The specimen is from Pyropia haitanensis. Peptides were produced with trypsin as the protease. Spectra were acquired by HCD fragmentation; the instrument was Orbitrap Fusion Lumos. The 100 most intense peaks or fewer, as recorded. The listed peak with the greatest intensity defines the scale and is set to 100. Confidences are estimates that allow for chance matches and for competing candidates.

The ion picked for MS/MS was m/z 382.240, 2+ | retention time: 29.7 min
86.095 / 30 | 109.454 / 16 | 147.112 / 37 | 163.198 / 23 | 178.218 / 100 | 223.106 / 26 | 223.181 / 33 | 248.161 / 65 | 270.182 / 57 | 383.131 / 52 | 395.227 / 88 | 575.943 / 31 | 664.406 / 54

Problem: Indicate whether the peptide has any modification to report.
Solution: None to report.

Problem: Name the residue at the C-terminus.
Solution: K, that is, lysine.

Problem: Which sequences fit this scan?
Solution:
1) VAVVFTK [99%]

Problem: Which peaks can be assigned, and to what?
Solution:
147.112  y1
248.161  y2
395.227  y3
664.406  y6
270.182  b3

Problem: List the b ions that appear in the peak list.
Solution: b3.

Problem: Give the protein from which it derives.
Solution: Uncharacterized protein (I4F81_003466, A0ACC3BSA1, Pyropia yezoensis), residues 891 to 897.

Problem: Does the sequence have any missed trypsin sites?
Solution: Count: 0.